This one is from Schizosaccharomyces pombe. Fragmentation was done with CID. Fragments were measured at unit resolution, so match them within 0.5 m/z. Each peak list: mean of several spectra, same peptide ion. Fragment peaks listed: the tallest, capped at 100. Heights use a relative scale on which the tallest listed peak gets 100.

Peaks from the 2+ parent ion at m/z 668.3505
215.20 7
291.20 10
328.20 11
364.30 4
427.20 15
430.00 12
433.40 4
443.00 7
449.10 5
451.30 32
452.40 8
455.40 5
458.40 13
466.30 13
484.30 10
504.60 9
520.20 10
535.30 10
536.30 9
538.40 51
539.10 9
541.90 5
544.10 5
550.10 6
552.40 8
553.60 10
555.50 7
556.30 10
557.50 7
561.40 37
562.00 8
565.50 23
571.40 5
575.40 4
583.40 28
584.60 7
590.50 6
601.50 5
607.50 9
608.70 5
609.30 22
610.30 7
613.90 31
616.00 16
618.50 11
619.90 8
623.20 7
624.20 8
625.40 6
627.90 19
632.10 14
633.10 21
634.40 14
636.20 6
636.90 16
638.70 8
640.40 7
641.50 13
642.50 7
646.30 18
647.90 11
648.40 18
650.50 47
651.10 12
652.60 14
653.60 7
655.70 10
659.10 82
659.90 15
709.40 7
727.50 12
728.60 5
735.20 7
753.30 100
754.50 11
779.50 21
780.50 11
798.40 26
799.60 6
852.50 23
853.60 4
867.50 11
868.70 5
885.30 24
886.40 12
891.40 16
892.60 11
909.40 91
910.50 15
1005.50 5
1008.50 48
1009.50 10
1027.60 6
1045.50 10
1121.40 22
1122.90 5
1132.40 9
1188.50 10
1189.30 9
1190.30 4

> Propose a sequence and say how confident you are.
TIIVGVSGASC[+57.0215]SGK (0.99)

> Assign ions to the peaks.
mz,ion
291.20,y3
451.30,y4
538.40,y5
609.30,y6
753.30,y8
852.50,y9
909.40,y10
455.40,y10++
1008.50,y11
1121.40,y12
561.40,y12++
215.20,b2
328.20,b3
427.20,b4
484.30,b5
583.40,b6
727.50,b8
798.40,b9
1045.50,b11
1132.40,b12
520.20,y5-H2O
735.20,y8-H2O
891.40,y10-H2O
466.30,b5-H2O
565.50,b6-H2O
709.40,b8-H2O
867.50,b10-H2O
1027.60,b11-H2O
555.50,a6
659.10,precursor-H2O++
452.40,y4 13C
584.60,b6 13C
610.30,y6 13C
728.60,b8 13C
799.60,b9 13C
853.60,y9 13C
892.60,y10-H2O 13C
910.50,y10 13C
1009.50,y11 13C

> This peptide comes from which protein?
Nicotinamide riboside kinase (nrk1, Q9C0W1), residues 5 to 18.

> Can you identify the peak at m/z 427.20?
m/z 427.20 is b4: the first 4 residues (TIIV), charge 1+.

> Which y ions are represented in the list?
y3, y4, y5, y6, y8, y9, y10, y11 and y12.

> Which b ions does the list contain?
b2, b3, b4, b5, b6, b8, b9, b11 and b12.